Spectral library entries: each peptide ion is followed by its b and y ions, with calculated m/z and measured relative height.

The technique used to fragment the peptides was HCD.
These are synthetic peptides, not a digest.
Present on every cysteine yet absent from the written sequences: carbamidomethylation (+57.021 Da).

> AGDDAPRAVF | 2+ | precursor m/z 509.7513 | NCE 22
129.07	14	b2
166.09	54	y1
244.09	23	b3
265.15	6	y2
330.70	1	y6^2
359.12	27	b4
377.68	23	b8^2
427.21	45	b9^2
430.16	39	b5
445.72	7	y8^2
474.23	5	y9^2
492.29	4	y4
589.35	100	y5
660.38	25	y6
683.31	3	b7
754.35	15	b8
775.41	19	y7
853.42	38	b9
890.44	13	y8
947.46	8	y9

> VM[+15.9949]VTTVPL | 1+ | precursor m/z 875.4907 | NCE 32
229.15	20	y2
247.11	100	b2
346.18	92	b3
429.27	5	y4
447.23	25	b4
548.27	28	b5
647.34	7	b6

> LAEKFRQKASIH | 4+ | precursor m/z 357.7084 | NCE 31
156.08	100	y1
185.13	3	b2
269.16	7	y2
356.19	10	y3
358.21	5	b9^3
372.22	12	y9^3
415.24	12	y10^3
420.25	8	y7^2
427.23	17	y4
438.91	62	y11^3
493.78	36	y8^2
555.32	2	y5
557.83	48	y9^2
580.33	5	b10^2
589.33	2	b5
622.35	15	y10^2

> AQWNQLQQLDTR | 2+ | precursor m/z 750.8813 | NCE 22
175.12	8	y1
200.10	56	b2
276.17	38	y2
386.18	20	b3
391.19	38	y3
500.23	12	b4
501.27	2	y8^2
504.28	26	y4
558.29	2	y9^2
628.28	17	b5
632.34	38	y5
651.33	100	y10^2
715.36	7	y11^2
741.37	20	b6
760.39	49	y6
869.43	9	b7
873.48	31	y7
997.48	7	b8
1001.54	16	y8
1110.57	8	b9
1115.58	29	y9
1225.60	6	b10
1301.66	25	y10
1326.64	1	b11